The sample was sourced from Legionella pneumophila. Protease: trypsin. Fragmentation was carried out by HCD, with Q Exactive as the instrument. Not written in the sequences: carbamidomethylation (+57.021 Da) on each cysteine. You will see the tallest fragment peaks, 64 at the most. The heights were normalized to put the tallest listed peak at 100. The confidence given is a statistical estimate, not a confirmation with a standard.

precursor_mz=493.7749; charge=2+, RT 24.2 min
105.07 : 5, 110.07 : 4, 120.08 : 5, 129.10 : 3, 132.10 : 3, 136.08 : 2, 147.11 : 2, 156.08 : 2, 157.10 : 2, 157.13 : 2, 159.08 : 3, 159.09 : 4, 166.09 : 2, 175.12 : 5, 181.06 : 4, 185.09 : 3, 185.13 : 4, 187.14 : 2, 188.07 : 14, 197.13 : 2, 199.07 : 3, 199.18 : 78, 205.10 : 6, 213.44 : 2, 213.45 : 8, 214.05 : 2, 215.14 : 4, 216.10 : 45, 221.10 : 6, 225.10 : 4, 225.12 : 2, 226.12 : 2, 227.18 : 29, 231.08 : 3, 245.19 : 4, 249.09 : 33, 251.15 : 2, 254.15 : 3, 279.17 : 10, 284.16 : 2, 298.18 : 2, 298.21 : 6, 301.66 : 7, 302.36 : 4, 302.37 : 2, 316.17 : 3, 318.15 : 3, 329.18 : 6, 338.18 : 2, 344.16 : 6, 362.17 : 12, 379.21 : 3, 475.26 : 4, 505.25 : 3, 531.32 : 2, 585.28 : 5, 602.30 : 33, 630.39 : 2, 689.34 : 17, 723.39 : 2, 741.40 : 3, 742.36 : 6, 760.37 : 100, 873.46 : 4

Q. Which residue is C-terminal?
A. Arginine, symbol R.

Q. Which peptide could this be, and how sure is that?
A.
#1 LIASPGSWR (99%)

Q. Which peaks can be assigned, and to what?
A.
| m/z | ion |
|---|---|
| 175.12 | y1 |
| 505.25 | y4 |
| 602.30 | y5 |
| 301.66 | y5++ |
| 689.34 | y6 |
| 760.37 | y7 |
| 873.46 | y8 |
| 227.18 | b2 |
| 298.21 | b3 |
| 585.28 | y5-NH3 |
| 742.36 | y7-H2O |
| 199.18 | a2 |
| 157.10 | internal SP-CO |
| 157.13 | internal IA-CO |
| 159.08 | internal AS |
| 185.09 | internal SP |
| 185.13 | internal IA |
| 159.09 | immonium W |

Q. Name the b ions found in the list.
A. b2 and b3.

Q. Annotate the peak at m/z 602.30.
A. The signal at m/z 602.30 is annotated y5: the last 5 residues (PGSWR), charge 1+.